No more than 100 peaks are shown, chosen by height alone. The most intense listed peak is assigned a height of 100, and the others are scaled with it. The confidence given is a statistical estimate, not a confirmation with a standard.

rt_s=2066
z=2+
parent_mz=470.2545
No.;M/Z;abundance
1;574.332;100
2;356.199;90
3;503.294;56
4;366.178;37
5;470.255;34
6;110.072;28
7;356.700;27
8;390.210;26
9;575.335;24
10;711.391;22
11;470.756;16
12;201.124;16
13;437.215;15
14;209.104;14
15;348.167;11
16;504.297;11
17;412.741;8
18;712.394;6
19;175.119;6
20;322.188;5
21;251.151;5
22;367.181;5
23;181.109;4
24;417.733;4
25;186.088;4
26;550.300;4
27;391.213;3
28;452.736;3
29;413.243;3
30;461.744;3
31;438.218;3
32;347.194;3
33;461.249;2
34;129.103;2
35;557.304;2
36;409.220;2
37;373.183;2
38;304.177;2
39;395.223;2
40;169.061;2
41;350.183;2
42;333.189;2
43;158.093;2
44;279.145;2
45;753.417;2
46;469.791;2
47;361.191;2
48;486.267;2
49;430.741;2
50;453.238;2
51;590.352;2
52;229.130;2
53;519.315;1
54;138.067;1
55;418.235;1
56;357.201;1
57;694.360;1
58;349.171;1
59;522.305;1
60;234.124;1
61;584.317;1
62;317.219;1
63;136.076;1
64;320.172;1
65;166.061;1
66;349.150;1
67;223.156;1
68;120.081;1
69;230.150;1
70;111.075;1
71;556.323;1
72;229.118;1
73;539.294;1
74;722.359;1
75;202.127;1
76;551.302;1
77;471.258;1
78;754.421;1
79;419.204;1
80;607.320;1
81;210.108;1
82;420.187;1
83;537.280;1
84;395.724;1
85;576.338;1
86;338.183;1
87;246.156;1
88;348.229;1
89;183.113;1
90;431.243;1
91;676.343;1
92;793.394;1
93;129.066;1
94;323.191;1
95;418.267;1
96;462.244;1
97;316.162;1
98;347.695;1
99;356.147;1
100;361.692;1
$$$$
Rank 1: DLHALGSAR, 0.99
Chemical formula: C39H66N14O13; Calculated monoisotopic mass: 938.4934 Da; Precursor mass error: +1.1 ppm; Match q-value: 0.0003; Source protein: Ferritin light chain (FTL, P02792); Residues: 113-121; Stretches of unproven order: none
Ions assigned:
- 110.072: imm(H)
- 111.075: imm(H) M+1
- 158.093: y1-NH3
- 175.119: y1
- 181.109: internal HA-CO
- 201.124: a2
- 202.127: a2 M+1
- 209.104: internal HA
- 210.108: internal HA M+1
- 223.156: internal LH-CO
- 229.118: b2
- 229.130: y2-NH3
- 246.156: y2
- 251.151: internal LH
- 316.162: y3-NH3
- 322.188: internal LHA
- 323.191: internal LHA M+1
- 333.189: y3
- 338.183: a3
- 347.194: y7-H2O^2
- 347.695: y7-H2O^2 M+1
- 348.167: b3-H2O
- 349.171: b3-H2O M+1
- 356.199: y7^2
- 356.700: y7^2 M+1
- 357.201: y7^2 M+2
- 366.178: b3
- 367.181: b3 M+1
- 373.183: y4-NH3
- 390.210: y4
- 391.213: y4 M+1
- 409.220: a4
- 412.741: y8^2
- 413.243: y8^2 M+1
- 419.204: b4-H2O
- 437.215: b4
- 438.218: b4 M+1
- 461.249: prec-H2O^2
- 461.744: prec-NH3^2
- 462.244: prec-NH3^2 M+1
- 470.255: prec^2
- 470.756: prec^2 M+1
- 471.258: prec^2 M+2
- 486.267: y5-NH3
- 503.294: y5
- 504.297: y5 M+1
- 522.305: a5
- 550.300: b5
- 551.302: b5 M+1
- 556.323: y6-H2O
- 557.304: y6-NH3
- 574.332: y6
- 575.335: y6 M+1
- 576.338: y6 M+2
- 607.320: b6
- 676.343: b7-H2O
- 711.391: y7
- 712.394: y7 M+1

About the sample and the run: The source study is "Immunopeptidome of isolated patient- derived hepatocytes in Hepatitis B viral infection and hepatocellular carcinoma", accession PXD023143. The sample was sourced from Homo sapiens. Digestion enzyme: none used. How were the spectra acquired? On Orbitrap Fusion Lumos, using HCD.